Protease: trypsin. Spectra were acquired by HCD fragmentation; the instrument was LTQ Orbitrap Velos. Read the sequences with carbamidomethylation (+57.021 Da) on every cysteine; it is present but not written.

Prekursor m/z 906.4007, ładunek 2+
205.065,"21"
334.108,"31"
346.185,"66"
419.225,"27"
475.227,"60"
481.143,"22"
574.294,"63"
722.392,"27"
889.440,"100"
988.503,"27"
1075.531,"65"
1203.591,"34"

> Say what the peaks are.
346.185 is y3; 475.227 is y4; 574.294 is y5; 889.440 is y8; 988.503 is y9; 1075.531 is y10; 1203.591 is y11; 205.065 is b2; 334.108 is b3; 481.143 is b4

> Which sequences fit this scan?
M[Oxidation]GEM[Oxidation]QQSVSEVVEGNR
Probability correct: 99%

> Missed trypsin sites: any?
Missed sites: 0.

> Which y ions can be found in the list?
y3, y4, y5, y8, y9, y10 and y11.

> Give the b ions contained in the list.
b2, b3 and b4.